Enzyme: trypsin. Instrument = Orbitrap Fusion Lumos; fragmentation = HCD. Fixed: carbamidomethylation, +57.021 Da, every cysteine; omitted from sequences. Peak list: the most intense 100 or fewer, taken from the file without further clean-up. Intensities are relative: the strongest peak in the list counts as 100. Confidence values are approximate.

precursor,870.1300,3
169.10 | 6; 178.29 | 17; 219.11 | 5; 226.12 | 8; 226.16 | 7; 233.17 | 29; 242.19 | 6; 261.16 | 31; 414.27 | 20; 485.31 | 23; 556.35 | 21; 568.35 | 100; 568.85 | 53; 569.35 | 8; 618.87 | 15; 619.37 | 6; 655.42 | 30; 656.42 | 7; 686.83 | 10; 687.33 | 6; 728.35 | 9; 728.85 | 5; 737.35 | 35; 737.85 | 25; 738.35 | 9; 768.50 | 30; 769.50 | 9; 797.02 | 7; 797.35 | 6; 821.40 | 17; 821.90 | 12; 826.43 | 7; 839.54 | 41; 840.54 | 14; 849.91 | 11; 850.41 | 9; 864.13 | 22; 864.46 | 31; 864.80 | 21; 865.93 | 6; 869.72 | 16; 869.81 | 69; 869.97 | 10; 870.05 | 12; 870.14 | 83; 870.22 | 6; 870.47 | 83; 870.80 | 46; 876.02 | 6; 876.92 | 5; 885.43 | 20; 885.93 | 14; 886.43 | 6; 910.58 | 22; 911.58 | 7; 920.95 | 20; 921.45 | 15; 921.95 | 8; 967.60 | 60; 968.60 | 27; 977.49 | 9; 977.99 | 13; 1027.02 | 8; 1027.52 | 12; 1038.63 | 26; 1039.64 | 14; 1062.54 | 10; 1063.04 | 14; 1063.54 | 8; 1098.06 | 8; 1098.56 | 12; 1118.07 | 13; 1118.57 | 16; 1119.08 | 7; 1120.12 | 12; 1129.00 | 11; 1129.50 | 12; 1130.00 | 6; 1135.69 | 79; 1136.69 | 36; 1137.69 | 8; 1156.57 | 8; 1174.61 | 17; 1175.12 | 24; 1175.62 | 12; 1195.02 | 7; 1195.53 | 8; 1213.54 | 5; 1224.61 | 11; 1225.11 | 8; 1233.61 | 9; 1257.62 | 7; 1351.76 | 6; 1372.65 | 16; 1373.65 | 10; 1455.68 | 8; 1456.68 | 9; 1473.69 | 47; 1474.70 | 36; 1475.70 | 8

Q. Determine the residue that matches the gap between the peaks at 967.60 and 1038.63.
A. The spacing of 71.03 matches alanine (A), whose residue mass is 71.04.

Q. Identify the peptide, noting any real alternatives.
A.
#1 LFIDNFDKYTDTPAGAALVAAGPKL (prob. 0.99)

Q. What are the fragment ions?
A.
* 169.10 = int(PA)
* 226.12 = int(PAG)
* 226.16 = int(PK)
* 233.17 = a(2)
* 242.19 = y(2)-H2O
* 261.16 = b(2)
* 414.27 = y(4)
* 485.31 = y(5)
* 556.35 = y(6)
* 568.35 = y(13) 2+
* 568.85 = y(13) 2+ isotope
* 569.35 = y(13) 2+ 2nd isotope
* 618.87 = y(14) 2+
* 619.37 = y(14) 2+ isotope
* 655.42 = y(7)
* 656.42 = y(7) isotope
* 686.83 = b(11) 2+
* 687.33 = b(11) 2+ isotope
* 728.35 = b(12)-H2O 2+
* 728.85 = b(12)-H2O 2+ isotope
* 737.35 = b(12) 2+
* 737.85 = b(12) 2+ isotope
* 738.35 = b(12) 2+ 2nd isotope
* 768.50 = y(8)
* 769.50 = y(8) isotope
* 821.40 = b(14) 2+
* 821.90 = b(14) 2+ isotope
* 839.54 = y(9)
* 840.54 = y(9) isotope
* 849.91 = b(15) 2+
* 850.41 = b(15) 2+ isotope
* 864.13 = parent-H2O 3+
* 864.46 = parent-H2O 3+ isotope
* 864.80 = parent-H2O 3+ 2nd isotope
* 870.14 = parent 3+
* 870.47 = parent 3+ isotope
* 870.80 = parent 3+ 2nd isotope
* 876.92 = b(16)-NH3 2+
* 885.43 = b(16) 2+
* 885.93 = b(16) 2+ isotope
* 886.43 = b(16) 2+ 2nd isotope
* 910.58 = y(10)
* 911.58 = y(10) isotope
* 920.95 = b(17) 2+
* 921.45 = b(17) 2+ isotope
* 921.95 = b(17) 2+ 2nd isotope
* 967.60 = y(11)
* 968.60 = y(11) isotope
* 977.49 = b(18) 2+
* 977.99 = b(18) 2+ isotope
* 1027.02 = b(19) 2+
* 1027.52 = b(19) 2+ isotope
* 1038.63 = y(12)
* 1039.64 = y(12) isotope
* 1062.54 = b(20) 2+
* 1063.04 = b(20) 2+ isotope
* 1063.54 = b(20) 2+ 2nd isotope
* 1098.06 = b(21) 2+
* 1098.56 = b(21) 2+ isotope
* 1118.07 = y(22) 2+
* 1118.57 = y(22) 2+ isotope
* 1119.08 = y(22) 2+ 2nd isotope
* 1135.69 = y(13)
* 1136.69 = y(13) isotope
* 1137.69 = y(13) 2nd isotope
* 1156.57 = b(9)
* 1174.61 = y(23) 2+
* 1175.12 = y(23) 2+ isotope
* 1175.62 = y(23) 2+ 2nd isotope
* 1257.62 = b(10)
* 1351.76 = y(15)
* 1372.65 = b(11)
* 1373.65 = b(11) isotope
* 1455.68 = b(12)-H2O
* 1456.68 = b(12)-H2O isotope
* 1473.69 = b(12)
* 1474.70 = b(12) isotope
* 1475.70 = b(12) 2nd isotope

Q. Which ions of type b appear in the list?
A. b2, b9, b10, b11, b12, b14, b15, b16, b17, b18, b19, b20 and b21.